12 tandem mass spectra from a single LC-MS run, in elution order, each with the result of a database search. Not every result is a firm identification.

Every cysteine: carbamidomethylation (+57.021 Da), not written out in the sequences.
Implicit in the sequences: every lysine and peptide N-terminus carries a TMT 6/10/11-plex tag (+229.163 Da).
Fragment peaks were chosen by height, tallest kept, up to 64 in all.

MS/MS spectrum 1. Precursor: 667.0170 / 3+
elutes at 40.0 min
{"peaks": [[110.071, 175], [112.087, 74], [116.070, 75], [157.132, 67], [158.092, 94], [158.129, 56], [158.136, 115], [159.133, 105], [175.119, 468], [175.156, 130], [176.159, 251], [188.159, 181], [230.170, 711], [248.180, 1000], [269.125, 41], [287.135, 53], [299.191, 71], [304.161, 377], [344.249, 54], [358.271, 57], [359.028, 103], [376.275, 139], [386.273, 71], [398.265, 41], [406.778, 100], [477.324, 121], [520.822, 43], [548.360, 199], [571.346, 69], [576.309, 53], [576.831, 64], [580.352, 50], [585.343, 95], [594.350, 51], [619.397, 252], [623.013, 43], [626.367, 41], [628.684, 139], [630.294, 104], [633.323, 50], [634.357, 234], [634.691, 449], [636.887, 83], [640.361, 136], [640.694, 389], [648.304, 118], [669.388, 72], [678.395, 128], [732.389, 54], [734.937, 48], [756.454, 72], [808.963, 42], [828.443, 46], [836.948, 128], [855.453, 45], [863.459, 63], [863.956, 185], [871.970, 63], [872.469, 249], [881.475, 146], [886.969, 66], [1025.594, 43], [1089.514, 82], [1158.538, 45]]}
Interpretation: RKS[Phospho]GGNEVSIEER, 99%
Fragment assignments: 230.170 [whole tag], 175.119 [y_1], 634.691 [p-98(3+) 13C], 304.161 [y_2], 634.357 [p-98(3+)], 678.395 [b_9-98(2+)], 406.778 [b_3-98(2+)], 585.343 [b_7-98(2+)], 158.092 [y_1-17], 1089.514 [y_10], 112.087 [immonium R-17], 386.273 [b_1], 358.271 [a_1], 732.389 [y_6], 287.135 [y_2-17], 633.323 [y_5], 734.937 [b_10-98(2+)], 1158.538 [y_11-98], 520.822 [b_6-98(2+)]

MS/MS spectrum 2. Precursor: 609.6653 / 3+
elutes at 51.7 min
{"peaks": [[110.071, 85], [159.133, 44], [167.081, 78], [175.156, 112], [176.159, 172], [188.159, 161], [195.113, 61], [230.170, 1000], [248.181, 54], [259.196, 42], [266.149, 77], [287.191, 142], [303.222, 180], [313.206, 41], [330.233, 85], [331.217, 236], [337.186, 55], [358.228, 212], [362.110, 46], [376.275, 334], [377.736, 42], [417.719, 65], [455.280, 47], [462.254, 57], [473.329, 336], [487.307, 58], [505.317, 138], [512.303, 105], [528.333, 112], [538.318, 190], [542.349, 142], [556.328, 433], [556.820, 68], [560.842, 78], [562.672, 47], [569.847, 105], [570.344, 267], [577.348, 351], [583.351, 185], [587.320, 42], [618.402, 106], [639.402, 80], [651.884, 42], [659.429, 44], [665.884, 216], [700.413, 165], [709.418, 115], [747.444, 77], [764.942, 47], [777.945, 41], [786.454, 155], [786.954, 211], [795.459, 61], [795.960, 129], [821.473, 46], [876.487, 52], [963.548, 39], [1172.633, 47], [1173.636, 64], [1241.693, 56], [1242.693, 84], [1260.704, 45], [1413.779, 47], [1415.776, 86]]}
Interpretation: GAPTPPAATPPS[Phospho]PK, 85% / GAPTPPAAT[Phospho]PPSPK, 15%
Fragment assignments for the first candidate: 230.170 [whole tag], 556.328 [b_4], 473.329 [y_2], 376.275 [y_1], 358.228 [b_2], 538.318 [b_4-18], 542.349 [y_3-98], 287.191 [b_1], 528.333 [a_4], 330.233 [a_2], 639.402 [y_4-98], 266.149 [PPA internal], 417.719 [y_5(2+)], 337.186 [PPAA internal], 455.280 [b_3], 362.110 [PPS[Phospho] internal], 821.473 [b_7], 259.196 [a_1]

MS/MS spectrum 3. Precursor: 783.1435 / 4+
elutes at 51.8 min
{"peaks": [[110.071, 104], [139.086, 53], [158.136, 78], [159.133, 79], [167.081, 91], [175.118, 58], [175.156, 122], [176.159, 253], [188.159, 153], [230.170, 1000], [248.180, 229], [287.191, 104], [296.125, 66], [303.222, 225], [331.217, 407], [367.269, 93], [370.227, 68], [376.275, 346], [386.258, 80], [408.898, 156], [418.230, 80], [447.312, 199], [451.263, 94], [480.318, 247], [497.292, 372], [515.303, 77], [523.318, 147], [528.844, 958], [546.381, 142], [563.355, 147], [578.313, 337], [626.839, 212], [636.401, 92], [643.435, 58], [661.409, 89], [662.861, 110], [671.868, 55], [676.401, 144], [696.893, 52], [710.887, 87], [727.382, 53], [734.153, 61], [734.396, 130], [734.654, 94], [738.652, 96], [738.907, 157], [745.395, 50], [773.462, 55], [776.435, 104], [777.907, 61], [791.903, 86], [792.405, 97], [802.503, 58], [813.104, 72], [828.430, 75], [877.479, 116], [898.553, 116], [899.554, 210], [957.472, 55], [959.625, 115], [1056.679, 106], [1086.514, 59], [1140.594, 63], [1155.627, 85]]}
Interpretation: TPS[Phospho]PKEEDEEPES[Phospho]PPEKK, 99%
Fragment assignments: 230.170 [whole tag], 528.844 [y_5(2+)], 331.217 [b_1], 497.292 [b_3-98], 376.275 [y_1], 480.318 [y_4(2+)], 303.222 [a_1], 563.355 [y_6-98(2+)], 676.401 [y_8-98(2+)], 959.625 [y_4], 662.861 [b_8-98(2+)], 1056.679 [y_5], 792.405 [b_10-98(2+) 13C], 367.269 [y_2(2+)], 791.903 [b_10-98(2+)], 828.430 [PKEED internal], 957.472 [PKEEDE internal], 727.382 [b_9-98(2+)]

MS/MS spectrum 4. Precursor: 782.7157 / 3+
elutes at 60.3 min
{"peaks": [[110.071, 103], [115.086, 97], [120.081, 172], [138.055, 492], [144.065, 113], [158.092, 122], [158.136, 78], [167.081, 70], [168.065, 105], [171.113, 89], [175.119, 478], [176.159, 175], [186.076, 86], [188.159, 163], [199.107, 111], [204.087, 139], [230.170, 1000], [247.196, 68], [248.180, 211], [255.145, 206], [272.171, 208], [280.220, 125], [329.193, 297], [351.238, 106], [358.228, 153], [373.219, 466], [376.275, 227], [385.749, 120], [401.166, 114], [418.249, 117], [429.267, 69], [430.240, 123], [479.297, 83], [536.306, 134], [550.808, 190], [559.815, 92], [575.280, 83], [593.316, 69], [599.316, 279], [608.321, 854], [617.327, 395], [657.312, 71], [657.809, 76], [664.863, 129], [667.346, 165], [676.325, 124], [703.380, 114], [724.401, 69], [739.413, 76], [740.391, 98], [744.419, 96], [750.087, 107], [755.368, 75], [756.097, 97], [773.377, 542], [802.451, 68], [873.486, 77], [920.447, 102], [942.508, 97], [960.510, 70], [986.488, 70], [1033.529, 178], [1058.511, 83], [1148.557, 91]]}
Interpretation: KNS[Phospho]SQDDLFPTSDTPR, 90% / KNSS[Phospho]QDDLFPTSDTPR, 10%
Fragment assignments for the first candidate: 230.170 [whole tag], 608.321 [b_7-98(2+)], 773.377 [y_7], 175.119 [y_1], 373.219 [y_3], 272.171 [y_2], 255.145 [y_2-17], 550.808 [b_6-98(2+)], 1033.529 [y_9], 120.081 [immonium F], 664.863 [b_8-98(2+)], 676.325 [y_6], 158.092 [y_1-17], 385.749 [b_3-98(2+)], 401.166 [PTSD internal], 351.238 [b_2(2+)], 920.447 [y_8], 1148.557 [y_10], 575.280 [y_5], 657.809 [b_7(2+) 13C], 755.368 [y_7-18], 657.312 [b_7(2+)], 429.267 [b_4-98(2+)]

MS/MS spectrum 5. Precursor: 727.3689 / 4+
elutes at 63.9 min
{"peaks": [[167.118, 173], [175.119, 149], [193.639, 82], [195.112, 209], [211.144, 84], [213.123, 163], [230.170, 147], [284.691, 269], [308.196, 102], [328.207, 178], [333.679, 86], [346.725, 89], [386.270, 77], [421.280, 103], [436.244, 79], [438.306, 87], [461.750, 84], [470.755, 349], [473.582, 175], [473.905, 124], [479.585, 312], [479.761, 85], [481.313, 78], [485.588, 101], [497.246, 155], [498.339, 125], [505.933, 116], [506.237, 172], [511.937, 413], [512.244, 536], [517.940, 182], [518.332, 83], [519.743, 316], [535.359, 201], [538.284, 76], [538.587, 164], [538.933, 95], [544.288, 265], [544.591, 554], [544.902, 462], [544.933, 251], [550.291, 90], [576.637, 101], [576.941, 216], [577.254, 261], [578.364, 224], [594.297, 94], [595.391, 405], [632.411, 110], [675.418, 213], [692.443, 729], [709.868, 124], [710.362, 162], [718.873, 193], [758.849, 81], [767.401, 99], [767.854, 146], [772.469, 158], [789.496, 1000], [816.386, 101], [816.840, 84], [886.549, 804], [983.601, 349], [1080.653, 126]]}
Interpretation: RLS[Phospho]SSES[Phospho]PQRDPPPPPPPPPLLR, 85% / RLSS[Phospho]SES[Phospho]PQRDPPPPPPPPPLLR, 5%
Fragment assignments for the first candidate: 789.496 [y_7], 886.549 [y_8], 692.443 [y_6], 544.902 [b_11(3+)], 595.391 [y_5], 983.601 [y_9], 519.743 [b_7-98(2+)], 284.691 [b_3-98(2+)], 577.254 [b_12(3+)], 578.364 [y_5-17], 675.418 [y_6-17], 195.112 [PP internal], 328.207 [b_4-98(2+)], 167.118 [PP-28 internal], 772.469 [y_7-17], 497.246 [PQRD internal], 175.119 [y_1], 230.170 [whole tag], 767.854 [b_11-98(2+)], 1080.653 [y_10], 498.339 [y_4], 421.280 [PPLL internal], 308.196 [PPL internal], 816.386 [b_12-98(2+)], 594.297 [PQRDP internal], 346.725 [y_6(2+)], 333.679 [b_3(2+)], 211.144 [PL internal], 518.332 [PPPLL internal], 193.639 [b_1(2+)], 436.244 [b_6-98(2+)], 481.313 [y_4-17], 386.270 [b_1]

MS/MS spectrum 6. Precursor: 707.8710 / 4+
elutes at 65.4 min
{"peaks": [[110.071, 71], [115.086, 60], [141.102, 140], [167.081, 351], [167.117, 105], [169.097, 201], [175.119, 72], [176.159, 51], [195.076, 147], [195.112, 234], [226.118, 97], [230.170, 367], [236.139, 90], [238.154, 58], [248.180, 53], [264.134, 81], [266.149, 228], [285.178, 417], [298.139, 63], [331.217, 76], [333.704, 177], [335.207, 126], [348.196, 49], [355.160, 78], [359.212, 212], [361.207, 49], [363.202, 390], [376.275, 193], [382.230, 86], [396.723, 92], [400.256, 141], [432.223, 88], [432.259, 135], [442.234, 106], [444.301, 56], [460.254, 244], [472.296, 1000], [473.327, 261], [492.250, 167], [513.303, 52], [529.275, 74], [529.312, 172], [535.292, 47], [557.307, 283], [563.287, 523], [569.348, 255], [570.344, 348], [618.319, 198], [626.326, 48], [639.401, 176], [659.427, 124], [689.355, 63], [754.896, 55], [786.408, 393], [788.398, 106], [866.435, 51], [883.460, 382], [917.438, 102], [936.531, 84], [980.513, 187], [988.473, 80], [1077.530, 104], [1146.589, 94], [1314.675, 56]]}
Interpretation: ELPPPPPAPPPPPAPS[Phospho]PPPAPATSSR, 90%
Fragment assignments: 472.296 [b_2], 786.408 [y_8], 363.202 [PPPA internal], 883.460 [y_9], 230.170 [whole tag], 557.307 [PPPPPA internal], 569.348 [b_3], 460.254 [PPPPA internal], 266.149 [PPA internal], 359.212 [b_1], 618.319 [y_6], 980.513 [y_10], 442.234 [y_9(2+)], 1146.589 [y_12-98], 432.223 [y_4-18], 331.217 [a_1], 175.119 [y_1], 689.355 [y_7], 1314.675 [y_14-98], 444.301 [a_2], 754.896 [y_16-98(2+)], 866.435 [y_9-17]

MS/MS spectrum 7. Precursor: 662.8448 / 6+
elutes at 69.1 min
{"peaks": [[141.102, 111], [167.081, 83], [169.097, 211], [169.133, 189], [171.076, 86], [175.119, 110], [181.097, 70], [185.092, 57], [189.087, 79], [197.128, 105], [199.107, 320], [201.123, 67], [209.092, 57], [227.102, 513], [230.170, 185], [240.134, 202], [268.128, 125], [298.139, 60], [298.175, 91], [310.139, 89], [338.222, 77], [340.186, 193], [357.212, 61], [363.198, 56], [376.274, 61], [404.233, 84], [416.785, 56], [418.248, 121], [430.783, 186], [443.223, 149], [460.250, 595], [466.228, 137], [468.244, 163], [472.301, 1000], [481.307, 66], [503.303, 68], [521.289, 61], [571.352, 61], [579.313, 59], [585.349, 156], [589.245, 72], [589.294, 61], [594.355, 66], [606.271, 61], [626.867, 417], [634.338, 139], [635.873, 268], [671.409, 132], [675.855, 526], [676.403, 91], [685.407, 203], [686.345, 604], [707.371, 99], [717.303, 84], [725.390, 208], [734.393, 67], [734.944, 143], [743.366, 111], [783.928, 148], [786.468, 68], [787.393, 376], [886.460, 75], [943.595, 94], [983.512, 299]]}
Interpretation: SSVKT[Phospho]PETVVPAAPELQPSTSTDQPVTPEPTSR, 99%
Fragment assignments: 472.301 [b_5-98(2+)], 686.345 [y_6], 460.250 [y_4], 675.855 [b_8-18(2+)], 227.102 [PE internal], 787.393 [y_7], 199.107 [TP internal], 983.512 [y_9], 635.873 [b_8-98(2+)], 169.097 [PA internal], 725.390 [b_9-18(2+)], 685.407 [b_9-98(2+)], 240.134 [PAA internal], 340.186 [PEL internal], 169.133 [VP-28 internal], 430.783 [b_4(2+)], 230.170 [whole tag], 468.244 [PELQ internal], 585.349 [b_7-98(2+)], 443.223 [y_4-17], 783.928 [b_10(2+)], 734.944 [b_10-98(2+)], 634.338 [b_7(2+)], 466.228 [PAAPE internal], 141.102 [PA-28 internal], 175.119 [y_1], 197.128 [VP internal], 943.595 [b_5-98], 298.175 [PVT internal], 171.076 [ST-18 internal], 404.233 [b_2], 167.081 [PS-18 internal], 189.087 [ST internal], 886.460 [y_8], 589.245 [PSTSTD internal], 181.097 [TP-18 internal], 503.303 [b_3], 734.393 [b_9(2+)], 201.123 [TV internal], 521.289 [b_5(2+)], 589.294 [y_5], 298.139 [APE internal], 579.313 [PAAPEL internal], 185.092 [PS internal], 209.092 [PE-18 internal], 363.198 [y_3]

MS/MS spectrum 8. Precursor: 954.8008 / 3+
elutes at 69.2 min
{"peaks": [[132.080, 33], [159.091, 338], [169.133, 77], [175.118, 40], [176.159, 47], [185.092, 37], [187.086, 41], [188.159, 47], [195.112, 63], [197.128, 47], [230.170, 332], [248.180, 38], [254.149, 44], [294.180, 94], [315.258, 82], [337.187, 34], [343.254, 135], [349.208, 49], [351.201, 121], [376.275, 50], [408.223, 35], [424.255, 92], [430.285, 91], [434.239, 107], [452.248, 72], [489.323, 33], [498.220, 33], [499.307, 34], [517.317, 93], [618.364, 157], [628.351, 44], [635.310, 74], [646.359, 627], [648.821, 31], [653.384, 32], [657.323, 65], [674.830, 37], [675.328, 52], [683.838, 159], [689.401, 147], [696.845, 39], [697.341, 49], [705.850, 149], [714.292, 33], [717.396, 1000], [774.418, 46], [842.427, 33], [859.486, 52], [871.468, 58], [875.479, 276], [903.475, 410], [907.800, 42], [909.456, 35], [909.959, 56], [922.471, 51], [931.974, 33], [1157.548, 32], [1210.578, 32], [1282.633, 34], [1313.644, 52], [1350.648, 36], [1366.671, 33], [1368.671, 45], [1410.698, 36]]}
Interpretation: ISSEAWPPVGTPPSSESEPVRTS[Phospho]R, 35% / ISSEAWPPVGTPPSSESEPVRT[Phospho]SR, 35% / ISSEAWPPVGTPPSSES[Phospho]EPVRTSR, 5% / ISSEAWPPVGTPPS[Phospho]SESEPVRTSR, 5% / something unlisted, 20%
Fragment assignments for the first candidate: 717.396 [b_5], 646.359 [b_4], 903.475 [b_6], 159.091 [immonium W], 230.170 [whole tag], 875.479 [a_6], 618.364 [a_4], 705.850 [y_13-98(2+)], 689.401 [a_5], 343.254 [b_1], 351.201 [PPVG internal], 294.180 [PPV internal], 517.317 [b_3], 430.285 [b_2], 315.258 [a_1], 169.133 [PV-28 internal], 452.248 [PPVGT internal], 657.323 [y_12-98(2+)], 195.112 [PP internal], 1313.644 [y_12-98], 349.208 [y_6-98(2+)], 197.128 [PV internal], 628.351 [b_4-18], 254.149 [PVG internal], 175.118 [y_1], 185.092 [PS internal], 1410.698 [y_13-98], 499.307 [b_3-18], 498.220 [PPSSE internal], 489.323 [a_3]

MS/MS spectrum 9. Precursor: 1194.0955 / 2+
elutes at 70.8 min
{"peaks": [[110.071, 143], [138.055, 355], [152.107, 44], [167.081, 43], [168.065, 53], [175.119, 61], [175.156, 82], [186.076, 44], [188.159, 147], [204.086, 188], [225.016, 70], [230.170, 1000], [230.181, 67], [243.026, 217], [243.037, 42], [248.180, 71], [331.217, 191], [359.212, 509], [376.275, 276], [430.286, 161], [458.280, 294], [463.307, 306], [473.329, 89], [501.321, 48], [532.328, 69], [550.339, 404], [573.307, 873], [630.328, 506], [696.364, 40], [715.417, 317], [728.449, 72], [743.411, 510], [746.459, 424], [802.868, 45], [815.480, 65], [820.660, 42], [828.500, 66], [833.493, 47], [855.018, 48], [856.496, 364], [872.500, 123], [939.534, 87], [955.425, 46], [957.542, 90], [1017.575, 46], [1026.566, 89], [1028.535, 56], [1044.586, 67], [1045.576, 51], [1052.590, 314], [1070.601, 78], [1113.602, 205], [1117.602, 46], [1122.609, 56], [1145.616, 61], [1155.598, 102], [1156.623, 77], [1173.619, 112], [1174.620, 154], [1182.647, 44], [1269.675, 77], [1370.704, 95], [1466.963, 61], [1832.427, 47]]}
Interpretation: EVDGLLTSEPM[Oxidation]GS[Phospho]PVSSK, 99%
Fragment assignments: 230.170 [whole tag], 573.307 [b_3], 743.411 [b_5], 359.212 [b_1], 630.328 [b_4], 746.459 [y_5], 550.339 [y_3], 856.496 [b_6], 715.417 [a_5], 463.307 [y_2], 458.280 [b_2], 376.275 [y_1], 331.217 [a_1], 430.286 [a_2], 1174.620 [b_9 13C], 872.500 [y_7-98], 1173.619 [b_9], 1155.598 [b_9-18], 957.542 [b_7], 1026.566 [b_8-18], 939.534 [b_7-18], 728.449 [y_5-18], 532.328 [y_3-18], 828.500 [a_6], 815.480 [y_6-98], 1145.616 [a_9]

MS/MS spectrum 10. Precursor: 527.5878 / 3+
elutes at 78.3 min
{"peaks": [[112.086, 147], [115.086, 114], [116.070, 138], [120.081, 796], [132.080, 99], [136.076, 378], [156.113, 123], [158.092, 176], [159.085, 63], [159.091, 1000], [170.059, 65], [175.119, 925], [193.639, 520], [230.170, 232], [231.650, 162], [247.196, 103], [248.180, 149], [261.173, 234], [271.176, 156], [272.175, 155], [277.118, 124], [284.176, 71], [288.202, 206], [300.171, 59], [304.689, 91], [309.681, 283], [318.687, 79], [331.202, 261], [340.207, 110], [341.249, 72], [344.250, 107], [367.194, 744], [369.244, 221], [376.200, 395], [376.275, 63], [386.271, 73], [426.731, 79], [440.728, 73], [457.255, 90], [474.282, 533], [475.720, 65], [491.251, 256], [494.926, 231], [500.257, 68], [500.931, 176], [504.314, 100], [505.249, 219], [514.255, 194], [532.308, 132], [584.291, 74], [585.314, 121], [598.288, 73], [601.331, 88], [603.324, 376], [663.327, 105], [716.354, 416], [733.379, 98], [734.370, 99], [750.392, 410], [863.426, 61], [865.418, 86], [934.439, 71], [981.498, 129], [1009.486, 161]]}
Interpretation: RYS[Phospho]DFEWLR, 99%
Fragment assignments: 159.091 [immonium W], 175.119 [y_1], 120.081 [immonium F], 367.194 [b_4-98(2+)], 474.282 [y_3], 193.639 [b_1(2+)], 750.392 [y_5], 136.076 [immonium Y], 603.324 [y_4], 309.681 [b_3-98(2+)], 230.170 [whole tag], 494.926 [p-98(3+)], 505.249 [b_6-98(2+)], 288.202 [y_2], 158.092 [y_1-17], 1009.486 [b_6-98], 271.176 [y_2-17], 272.175 [WL-28 internal], 112.086 [immonium R-17], 532.308 [b_2-17], 277.118 [FE internal], 585.314 [y_4-18], 733.379 [b_4-98], 457.255 [y_3-17], 865.418 [y_6], 386.271 [b_1], 440.728 [b_5-98(2+)], 598.288 [b_7-98(2+)], 934.439 [y_7-98], 300.171 [WL internal]

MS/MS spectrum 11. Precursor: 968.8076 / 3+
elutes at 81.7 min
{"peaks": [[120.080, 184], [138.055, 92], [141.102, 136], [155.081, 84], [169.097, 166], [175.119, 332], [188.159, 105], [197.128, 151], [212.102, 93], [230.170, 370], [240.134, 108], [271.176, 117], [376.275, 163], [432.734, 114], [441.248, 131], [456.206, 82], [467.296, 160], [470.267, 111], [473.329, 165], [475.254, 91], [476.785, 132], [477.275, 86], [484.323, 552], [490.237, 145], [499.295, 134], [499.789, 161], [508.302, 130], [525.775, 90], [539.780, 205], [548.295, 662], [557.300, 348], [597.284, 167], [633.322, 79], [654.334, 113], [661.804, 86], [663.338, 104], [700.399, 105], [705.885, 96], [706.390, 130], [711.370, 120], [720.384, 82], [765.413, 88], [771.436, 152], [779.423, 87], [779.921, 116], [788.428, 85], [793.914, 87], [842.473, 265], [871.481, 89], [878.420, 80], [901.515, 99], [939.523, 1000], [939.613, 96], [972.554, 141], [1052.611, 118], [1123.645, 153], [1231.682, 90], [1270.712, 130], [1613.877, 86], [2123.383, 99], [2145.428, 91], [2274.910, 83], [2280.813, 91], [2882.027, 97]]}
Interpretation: RRGSS[Phospho]GS[Phospho]VDETLFALPAASEPVIR, 40% / RRGS[Phospho]SGS[Phospho]VDETLFALPAASEPVIR, 30% / RRGS[Phospho]S[Phospho]GSVDETLFALPAASEPVIR, 15%
Fragment assignments for the first candidate: 939.523 [y_9], 484.323 [y_4], 230.170 [whole tag], 175.119 [y_1], 842.473 [y_8], 120.080 [immonium F], 597.284 [b_9-98(2+)], 169.097 [PA internal], 467.296 [y_4-17], 1123.645 [y_11], 771.436 [y_7], 197.128 [PV internal], 490.237 [b_7-98(2+)], 141.102 [PA-28 internal], 1270.712 [y_12], 1052.611 [y_10], 271.176 [y_2-17], 470.267 [y_9(2+)], 240.134 [PAA internal], 700.399 [y_6], 1613.877 [y_15], 661.804 [b_10-98(2+)], 456.206 [PAASE internal]

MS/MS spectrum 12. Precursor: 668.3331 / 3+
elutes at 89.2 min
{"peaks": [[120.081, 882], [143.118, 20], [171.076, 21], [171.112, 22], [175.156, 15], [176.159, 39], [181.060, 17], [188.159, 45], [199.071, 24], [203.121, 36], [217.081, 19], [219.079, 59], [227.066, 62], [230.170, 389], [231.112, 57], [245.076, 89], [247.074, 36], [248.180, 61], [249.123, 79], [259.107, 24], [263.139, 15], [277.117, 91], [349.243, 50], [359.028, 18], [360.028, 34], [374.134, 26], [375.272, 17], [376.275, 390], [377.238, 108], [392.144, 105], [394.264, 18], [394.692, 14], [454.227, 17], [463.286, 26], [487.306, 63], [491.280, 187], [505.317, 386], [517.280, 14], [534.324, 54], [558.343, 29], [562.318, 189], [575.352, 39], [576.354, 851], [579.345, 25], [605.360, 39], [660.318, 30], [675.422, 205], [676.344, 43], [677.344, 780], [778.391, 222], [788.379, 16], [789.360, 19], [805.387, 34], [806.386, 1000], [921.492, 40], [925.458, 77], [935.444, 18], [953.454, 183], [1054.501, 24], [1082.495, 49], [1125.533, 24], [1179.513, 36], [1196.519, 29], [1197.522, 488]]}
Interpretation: FNADEFEDMVAEK, 99%
Fragment assignments: 806.386 [b_5], 120.081 [immonium F], 576.354 [y_3], 677.344 [b_4], 1197.522 [b_8], 376.275 [y_1], 230.170 [whole tag], 505.317 [y_2], 778.391 [a_5], 675.422 [y_4], 562.318 [b_3], 491.280 [b_2], 953.454 [b_6], 377.238 [b_1], 392.144 [DEF internal], 277.117 [EF internal], 245.076 [DE internal], 249.123 [EF-28 internal], 925.458 [a_6], 487.306 [y_2-18], 227.066 [DE-18 internal], 219.079 [DM-28 internal], 534.324 [a_3], 349.243 [a_1], 1082.495 [b_7], 921.492 [y_6], 247.074 [DM internal], 1179.513 [b_8-18], 660.318 [b_4-17], 558.343 [y_3-18], 374.134 [DEF-18 internal], 463.286 [a_2], 1054.501 [a_7], 259.107 [EF-18 internal], 171.112 [VA internal], 143.118 [VA-28 internal], 217.081 [DE-28 internal], 789.360 [b_5-17], 935.444 [b_6-18], 788.379 [b_5-18]

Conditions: The specimen is from Homo sapiens. Phosphoproteomics of three human biliary tract cancer cell lines treated briefly with the LAT1 inhibitor JPH203 versus untreated controls. Cells were treated for 15 or 30 minutes to find immediate phosphorylation signaling changes. The proteins were cleaved with trypsin. Which instrument? Q Exactive.